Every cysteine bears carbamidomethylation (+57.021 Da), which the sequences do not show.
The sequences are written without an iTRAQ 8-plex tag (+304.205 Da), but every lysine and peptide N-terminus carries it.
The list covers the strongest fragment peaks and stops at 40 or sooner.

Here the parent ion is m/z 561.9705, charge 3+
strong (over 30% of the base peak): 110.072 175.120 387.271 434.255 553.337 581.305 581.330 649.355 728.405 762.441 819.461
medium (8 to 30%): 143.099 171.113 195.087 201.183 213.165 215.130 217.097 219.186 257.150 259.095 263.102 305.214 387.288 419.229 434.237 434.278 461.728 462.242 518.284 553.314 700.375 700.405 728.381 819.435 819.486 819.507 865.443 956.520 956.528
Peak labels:
mz,ion
110.072,imm. H
171.113,internal GL
175.120,y1
195.087,internal HG
263.102,internal FD
305.214,whole tag
387.271,y3
434.255,b1
518.284,b6 2+
553.337,a2
581.330,b2
649.355,y5
700.405,a3
728.381,b3
762.441,y6
819.461,y7
865.443,b4
956.528,y8
Best candidate: EFFHGLFDLVR - 99%
Theoretical neutral mass: 1682.9087 Da; Matched intensity: 58%; Backbone bonds with an ion: 8 of 10; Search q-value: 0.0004; Order taken from the database: F7-D8, L9-V10

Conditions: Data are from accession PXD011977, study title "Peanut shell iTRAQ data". The sample comes from Arachis hypogaea. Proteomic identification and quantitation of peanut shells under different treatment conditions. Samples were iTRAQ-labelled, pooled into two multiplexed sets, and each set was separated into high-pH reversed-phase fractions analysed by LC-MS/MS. Sample conditions: run type: fraction series; material: shell; extract: high-pH reversed-phase peptide fraction; itraq channels: mixed treatment conditions. The proteins were cleaved with trypsin. Mass spectrometer: TripleTOF 5600.